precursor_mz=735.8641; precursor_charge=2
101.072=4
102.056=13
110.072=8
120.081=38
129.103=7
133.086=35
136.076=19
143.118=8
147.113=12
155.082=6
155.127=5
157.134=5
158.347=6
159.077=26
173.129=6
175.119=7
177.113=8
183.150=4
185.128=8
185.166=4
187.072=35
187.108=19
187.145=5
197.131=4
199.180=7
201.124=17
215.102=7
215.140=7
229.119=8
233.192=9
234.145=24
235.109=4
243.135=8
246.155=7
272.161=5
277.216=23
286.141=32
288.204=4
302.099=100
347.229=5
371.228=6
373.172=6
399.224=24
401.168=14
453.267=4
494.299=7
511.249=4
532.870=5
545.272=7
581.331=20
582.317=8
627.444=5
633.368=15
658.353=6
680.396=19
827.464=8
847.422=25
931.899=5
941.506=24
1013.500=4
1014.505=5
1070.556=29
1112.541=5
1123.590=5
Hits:
#1 DADVQ[+0.9840]NFVSFISK, 95%
Modified residues: deamidation on Q5; Precursor mass error: +6.7 ppm; Explained intensity: 57%; Bond coverage: 11 of 12; Measured neutral mass: 1469.714 Da; Residues whose order the peaks leave open: D1-A2
Annotation: {"b3": 302.099, "imm(F)": 120.081, "b2": 187.072, "internal-ADV": 286.141, "y9": 1070.556, "a2": 159.077, "y2": 234.145, "y8": 941.506, "y5": 581.331, "y6": 680.396, "internal-VS": 187.108, "internal-IS": 201.124, "b4": 401.168, "y1": 147.113, "internal-VQ[+0.9840]": 229.119, "y7": 827.464, "y1-H2O": 129.103, "internal-DV": 215.102, "y4": 494.299, "internal-IS-CO": 173.129, "a4": 373.172, "y3": 347.229, "internal-SF": 235.109}

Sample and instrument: The biological source of the sample is Homo sapiens. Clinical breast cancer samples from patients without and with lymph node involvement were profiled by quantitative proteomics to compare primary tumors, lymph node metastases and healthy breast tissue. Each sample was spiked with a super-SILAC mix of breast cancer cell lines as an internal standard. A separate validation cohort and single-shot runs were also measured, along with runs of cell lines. Proteolytic enzyme: trypsin. Fragmentation used: HCD.